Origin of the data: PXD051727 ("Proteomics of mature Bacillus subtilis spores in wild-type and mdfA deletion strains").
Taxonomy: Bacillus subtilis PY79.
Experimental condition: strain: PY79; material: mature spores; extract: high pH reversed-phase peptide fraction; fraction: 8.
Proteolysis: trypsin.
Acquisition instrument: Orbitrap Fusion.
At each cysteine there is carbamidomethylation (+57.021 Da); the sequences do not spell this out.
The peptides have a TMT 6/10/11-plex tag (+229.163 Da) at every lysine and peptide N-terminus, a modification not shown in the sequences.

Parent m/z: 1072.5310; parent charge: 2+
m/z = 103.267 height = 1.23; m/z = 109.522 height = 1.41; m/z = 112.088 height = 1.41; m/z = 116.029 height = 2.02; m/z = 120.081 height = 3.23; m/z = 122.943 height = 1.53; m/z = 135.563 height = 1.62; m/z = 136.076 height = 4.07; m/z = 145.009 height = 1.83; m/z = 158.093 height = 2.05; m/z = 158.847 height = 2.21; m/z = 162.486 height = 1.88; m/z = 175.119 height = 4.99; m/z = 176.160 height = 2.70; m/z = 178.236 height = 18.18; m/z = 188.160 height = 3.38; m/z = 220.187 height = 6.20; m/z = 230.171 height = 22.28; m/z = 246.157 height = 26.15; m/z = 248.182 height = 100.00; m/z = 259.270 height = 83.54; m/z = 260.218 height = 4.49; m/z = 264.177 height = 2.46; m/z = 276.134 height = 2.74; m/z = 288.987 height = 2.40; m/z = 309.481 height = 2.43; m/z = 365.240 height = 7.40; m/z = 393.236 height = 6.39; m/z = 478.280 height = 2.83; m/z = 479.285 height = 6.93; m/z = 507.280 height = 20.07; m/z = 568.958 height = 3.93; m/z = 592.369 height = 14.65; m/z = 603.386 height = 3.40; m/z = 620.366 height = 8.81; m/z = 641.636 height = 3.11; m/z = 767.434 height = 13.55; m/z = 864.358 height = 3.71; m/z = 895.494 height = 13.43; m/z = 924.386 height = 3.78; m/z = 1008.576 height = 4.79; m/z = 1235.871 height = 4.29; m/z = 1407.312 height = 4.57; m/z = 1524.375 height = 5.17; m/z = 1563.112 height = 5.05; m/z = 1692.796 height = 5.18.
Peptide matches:
#1 YNIFQLFSTYYGGDAR 99%
Modifications: only the fixed ones; Molecular formula: C98[13C]4H143N22[15N]O28; Matched intensity: 36%; Bond coverage: 8 of 15; From protein: Maltose phosphorylase (mdxK, O06993); Order not shown by the fragments: F7-D14
Annotated peaks: 112.088 = imm. R-NH3; 120.081 = imm. F; 136.076 = imm. Y; 158.093 = y1-NH3; 175.119 = y1; 230.171 = whole tag; 246.157 = y2; 365.240 = a1; 393.236 = b1; 479.285 = a2; 507.280 = b2; 592.369 = a3; 620.366 = b3; 767.434 = b4; 895.494 = b5; 1008.576 = b6